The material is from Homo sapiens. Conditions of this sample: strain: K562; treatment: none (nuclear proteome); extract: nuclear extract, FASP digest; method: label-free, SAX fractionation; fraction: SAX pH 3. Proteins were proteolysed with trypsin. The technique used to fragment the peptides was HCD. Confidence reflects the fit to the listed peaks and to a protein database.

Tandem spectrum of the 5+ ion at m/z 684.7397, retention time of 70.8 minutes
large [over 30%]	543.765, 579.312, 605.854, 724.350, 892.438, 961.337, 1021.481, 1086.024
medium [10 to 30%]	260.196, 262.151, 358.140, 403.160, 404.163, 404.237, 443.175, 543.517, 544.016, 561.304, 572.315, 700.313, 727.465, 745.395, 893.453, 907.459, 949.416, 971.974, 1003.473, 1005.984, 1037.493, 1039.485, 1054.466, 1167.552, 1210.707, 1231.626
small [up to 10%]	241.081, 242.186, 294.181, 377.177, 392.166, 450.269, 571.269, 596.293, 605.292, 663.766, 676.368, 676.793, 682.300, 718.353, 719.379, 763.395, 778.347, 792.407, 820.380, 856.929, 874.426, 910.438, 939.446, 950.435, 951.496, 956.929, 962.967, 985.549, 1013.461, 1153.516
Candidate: EPIKEPSEEPLPMETEEEDPKEEPIKEIK (0.90)
Modified residues: none
Molecular formula: C149H239N33O56S
Mass error: +0.9 ppm
Protein: Transcription elongation regulator 1 (TCERG1, O14776)
Taxon: Homo sapiens
Labelled peaks:
260.196 → y2+
727.465 → y6+
985.549 → y8+
1210.707 → y10+
605.854 → y10++
404.237 → y10+++
792.407 → y13++
856.929 → y14++
907.459 → y15++
971.974 → y16++
1037.493 → y17++
1086.024 → y18++
724.350 → y18+++
910.438 → b8+
1039.485 → b9+
242.186 → y2-H2O+
719.379 → y12-NH3++
962.967 → y16-H2O++
450.269 → b4-H2O+
579.312 → b5-H2O+
676.368 → b6-H2O+
763.395 → b7-H2O+
892.438 → b8-H2O+
1021.481 → b9-H2O+
1231.626 → b11-H2O+
358.140 → int(PME)
443.175 → int(EPSE)